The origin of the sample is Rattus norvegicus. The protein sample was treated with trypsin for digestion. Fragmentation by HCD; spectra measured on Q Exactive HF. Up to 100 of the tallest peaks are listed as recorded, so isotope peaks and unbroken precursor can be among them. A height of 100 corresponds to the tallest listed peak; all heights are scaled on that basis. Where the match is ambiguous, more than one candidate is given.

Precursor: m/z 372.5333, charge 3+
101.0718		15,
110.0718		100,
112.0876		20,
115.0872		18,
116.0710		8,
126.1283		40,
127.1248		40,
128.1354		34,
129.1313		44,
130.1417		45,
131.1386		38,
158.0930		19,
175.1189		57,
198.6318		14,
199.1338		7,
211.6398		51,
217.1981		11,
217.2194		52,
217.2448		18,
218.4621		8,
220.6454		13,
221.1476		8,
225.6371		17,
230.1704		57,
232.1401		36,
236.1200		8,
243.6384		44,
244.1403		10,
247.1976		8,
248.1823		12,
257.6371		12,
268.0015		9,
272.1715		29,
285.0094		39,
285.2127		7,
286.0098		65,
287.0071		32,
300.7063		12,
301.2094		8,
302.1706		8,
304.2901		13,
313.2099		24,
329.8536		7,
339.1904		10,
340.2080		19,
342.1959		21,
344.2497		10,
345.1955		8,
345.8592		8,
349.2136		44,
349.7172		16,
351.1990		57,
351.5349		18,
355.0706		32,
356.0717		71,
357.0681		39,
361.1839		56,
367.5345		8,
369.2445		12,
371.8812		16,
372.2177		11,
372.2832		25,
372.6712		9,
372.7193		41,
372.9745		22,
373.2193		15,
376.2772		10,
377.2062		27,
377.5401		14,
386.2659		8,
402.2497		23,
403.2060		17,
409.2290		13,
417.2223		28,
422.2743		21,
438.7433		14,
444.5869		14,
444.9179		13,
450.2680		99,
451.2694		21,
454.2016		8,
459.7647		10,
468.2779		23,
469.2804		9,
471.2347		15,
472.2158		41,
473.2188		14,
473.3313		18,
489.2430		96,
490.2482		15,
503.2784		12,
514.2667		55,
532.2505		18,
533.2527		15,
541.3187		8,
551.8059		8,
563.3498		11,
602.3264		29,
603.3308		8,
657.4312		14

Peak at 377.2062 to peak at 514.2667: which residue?
The spacing comes out at 137.0605. That corresponds to histidine (H), residue mass 137.0589.

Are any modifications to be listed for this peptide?
Yes, the peptide bears a TMT 6/10/11-plex tag on the N-terminus and oxidation on M1.

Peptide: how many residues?
7 residues in total.

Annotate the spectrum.
y1 175.1189; y2 232.1401; y3 361.1839; y4 489.2430; y5 602.3264; b1 377.2062; b2 514.2667; b2²⁺ 257.6371; b6²⁺ 471.2347; y1-NH3 158.0930; y4-NH3 472.2158; y4-H2O²⁺ 236.1200; b2-CH4SO 450.2680; b3-CH4SO 563.3498; a1 349.2136; precursor-CH4SO³⁺ 351.1990; Imm-Q 101.0718; Imm-H 110.0718; Imm-R-NH3 112.0876; tag ion 230.1704; reporter 126.1283; reporter 127.1248; reporter 128.1354; reporter 129.1313; reporter 130.1417; reporter 131.1386; precursor-CH4SO³⁺ M+1 351.5349; b2-CH4SO M+1 451.2694; y4-NH3 M+1 473.2188; y4 M+1 490.2482; y5 M+1 603.3308

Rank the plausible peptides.
1. [TMT6plex]-M[Oxidation]HLQEGR (prob. 0.99)

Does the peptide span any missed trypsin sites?
Zero missed sites.

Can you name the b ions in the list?
b1, b2 and b6.